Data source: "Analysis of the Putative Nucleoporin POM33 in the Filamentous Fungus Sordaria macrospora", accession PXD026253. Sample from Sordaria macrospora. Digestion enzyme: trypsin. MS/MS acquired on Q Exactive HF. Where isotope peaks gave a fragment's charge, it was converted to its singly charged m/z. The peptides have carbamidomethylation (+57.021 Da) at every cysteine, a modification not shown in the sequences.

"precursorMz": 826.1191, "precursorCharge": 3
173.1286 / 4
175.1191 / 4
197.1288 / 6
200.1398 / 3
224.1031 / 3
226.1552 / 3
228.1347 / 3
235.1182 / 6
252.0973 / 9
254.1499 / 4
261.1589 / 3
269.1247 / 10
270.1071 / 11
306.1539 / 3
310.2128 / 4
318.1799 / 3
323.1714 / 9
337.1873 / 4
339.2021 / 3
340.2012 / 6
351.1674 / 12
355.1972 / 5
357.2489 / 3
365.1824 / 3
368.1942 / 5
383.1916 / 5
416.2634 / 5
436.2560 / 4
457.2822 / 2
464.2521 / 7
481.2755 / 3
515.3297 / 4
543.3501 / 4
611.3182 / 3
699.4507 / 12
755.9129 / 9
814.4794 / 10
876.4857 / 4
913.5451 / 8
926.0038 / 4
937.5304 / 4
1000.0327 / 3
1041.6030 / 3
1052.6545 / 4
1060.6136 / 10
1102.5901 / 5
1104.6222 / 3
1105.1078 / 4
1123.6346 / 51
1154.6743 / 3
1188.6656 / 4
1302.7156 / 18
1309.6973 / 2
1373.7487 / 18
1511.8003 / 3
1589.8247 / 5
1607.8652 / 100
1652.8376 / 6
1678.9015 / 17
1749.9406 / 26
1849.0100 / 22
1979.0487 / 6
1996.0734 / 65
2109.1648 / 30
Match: NGPVLFVAAPHANQFVDALVLQR (0.99)
Formula: C114H178N32O30
Theoretical neutral mass: 2475.3387 Da
Error: -1.3 ppm
Bond coverage: 18 of 22
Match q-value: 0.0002
Observed mass: 2475.335 Da
Order not fixed by the main ion series: N1-P3, A18-L19, L21-Q22
What each peak is: 175.1191: y1; 416.2634: y3; 515.3297: y4; 699.4507: y6; 814.4794: y7; 913.5451: y8; 457.2822: y8^2+; 1060.6136: y9; 1188.6656: y10; 1302.7156: y11; 1373.7487: y12; 755.9129: y13^2+; 1607.8652: y14; 1678.9015: y15; 1749.9406: y16; 1849.0100: y17; 1996.0734: y18; 2109.1648: y19; 1104.6222: y20^2+; 269.1247: b3; 368.1942: b4; 481.2755: b5; 1979.0487: y18-17; 252.0973: b3-17; 351.1674: b4-17; 464.2521: b5-17; 611.3182: b6-17; 197.1288: internal-PV; 235.1182: internal-PH; 254.1499: internal-GPV; 261.1589: internal-LF; 306.1539: internal-APH; 310.2128: internal-PVL; 318.1799: internal-FVA; 339.2021: internal-VAAP